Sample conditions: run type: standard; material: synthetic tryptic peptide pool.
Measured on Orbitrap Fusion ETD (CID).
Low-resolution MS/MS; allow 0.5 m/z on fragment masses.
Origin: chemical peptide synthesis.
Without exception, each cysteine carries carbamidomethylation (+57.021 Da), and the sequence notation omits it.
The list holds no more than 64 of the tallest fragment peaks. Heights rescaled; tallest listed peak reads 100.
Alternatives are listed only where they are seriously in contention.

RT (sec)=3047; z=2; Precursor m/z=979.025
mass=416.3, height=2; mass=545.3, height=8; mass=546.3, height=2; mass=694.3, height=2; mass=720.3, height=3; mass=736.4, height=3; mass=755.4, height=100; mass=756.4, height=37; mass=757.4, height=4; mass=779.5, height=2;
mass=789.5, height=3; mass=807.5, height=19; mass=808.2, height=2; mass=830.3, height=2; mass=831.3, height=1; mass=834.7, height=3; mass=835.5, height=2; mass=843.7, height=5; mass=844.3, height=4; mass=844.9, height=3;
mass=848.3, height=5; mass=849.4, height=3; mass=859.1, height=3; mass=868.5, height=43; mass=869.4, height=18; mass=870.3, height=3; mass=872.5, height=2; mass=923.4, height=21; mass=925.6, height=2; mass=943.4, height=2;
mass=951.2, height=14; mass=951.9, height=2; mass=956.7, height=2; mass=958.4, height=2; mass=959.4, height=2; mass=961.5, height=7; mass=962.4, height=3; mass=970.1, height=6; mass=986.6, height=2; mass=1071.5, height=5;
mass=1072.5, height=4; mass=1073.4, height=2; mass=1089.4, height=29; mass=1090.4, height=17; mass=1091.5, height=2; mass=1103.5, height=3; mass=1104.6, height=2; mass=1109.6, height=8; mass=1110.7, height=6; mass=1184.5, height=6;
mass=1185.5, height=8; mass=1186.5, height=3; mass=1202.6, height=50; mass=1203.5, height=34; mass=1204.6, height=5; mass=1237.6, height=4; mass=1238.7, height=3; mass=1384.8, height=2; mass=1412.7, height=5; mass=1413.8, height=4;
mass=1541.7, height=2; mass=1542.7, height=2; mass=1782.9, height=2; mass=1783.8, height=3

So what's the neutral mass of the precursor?
1956.035 Da, i.e. (m/z − 1.00728) × 2.

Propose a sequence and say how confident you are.
AAVTDDFQQILPIEQLR 99%

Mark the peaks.
mz,ion
416.3,y3+
545.3,y4+
755.4,y6+
868.5,y7+
1109.6,y9+
1237.6,y10+
1384.8,y11+
720.3,b7+
848.3,b8+
1089.4,b10+
1202.6,b11+
1412.7,b13+
1541.7,b14+
1782.9,b16+
830.3,b8-H2O+
958.4,b9-H2O+
1071.5,b10-H2O+
1184.5,b11-H2O+
1185.5,b11-NH3+
970.1,precursor-H2O++
546.3,y4+ 13C
756.4,y6+ 13C
849.4,b8+ 13C
869.4,y7+ 13C
1090.4,b10+ 13C
1110.7,y9+ 13C
1186.5,b11-NH3+ 13C
1203.5,b11+ 13C
1238.7,y10+ 13C
1413.8,b13+ 13C
1542.7,b14+ 13C

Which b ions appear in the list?
b7, b8, b10, b11, b13, b14 and b16.